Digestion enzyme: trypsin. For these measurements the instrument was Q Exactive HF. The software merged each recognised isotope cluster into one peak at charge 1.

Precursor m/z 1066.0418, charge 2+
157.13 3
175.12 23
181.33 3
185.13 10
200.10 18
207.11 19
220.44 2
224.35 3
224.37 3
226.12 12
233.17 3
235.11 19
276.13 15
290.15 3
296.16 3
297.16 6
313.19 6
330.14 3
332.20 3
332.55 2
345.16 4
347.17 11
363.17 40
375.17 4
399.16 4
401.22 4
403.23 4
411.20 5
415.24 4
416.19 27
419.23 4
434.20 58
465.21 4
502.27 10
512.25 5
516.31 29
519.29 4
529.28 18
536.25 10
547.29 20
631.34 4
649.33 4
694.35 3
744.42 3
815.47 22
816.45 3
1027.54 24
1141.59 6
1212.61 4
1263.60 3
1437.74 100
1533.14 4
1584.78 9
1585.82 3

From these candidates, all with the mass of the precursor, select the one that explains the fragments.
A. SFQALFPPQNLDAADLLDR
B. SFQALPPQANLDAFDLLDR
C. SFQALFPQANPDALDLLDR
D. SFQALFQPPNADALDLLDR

Candidate C, SFQALFPQANPDALDLLDR.

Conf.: 99%
Ions assigned: 175.12 [y1] | 290.15 [y2] | 403.23 [y3] | 516.31 [y4] | 631.34 [y5] | 744.42 [y6] | 815.47 [y7] | 1027.54 [y9] | 1141.59 [y10] | 1212.61 [y11] | 1437.74 [y13] | 1584.78 [y14] | 235.11 [b2] | 363.17 [b3] | 434.20 [b4] | 547.29 [b5] | 694.35 [b6] | 345.16 [b3-18] | 416.19 [b4-18] | 529.28 [b5-18] | 207.11 [a2] | 519.29 [a5] | 157.13 [int(AL-28)] | 185.13 [int(AL)] | 200.10 [int(QA)] | 226.12 [int(PQ)] | 276.13 [int(FQ)] | 297.16 [int(PQA)] | 313.19 [int(QAL)] | 332.20 [int(ALF)] | 347.17 [int(FQA)] | 411.20 [int(PQAN)]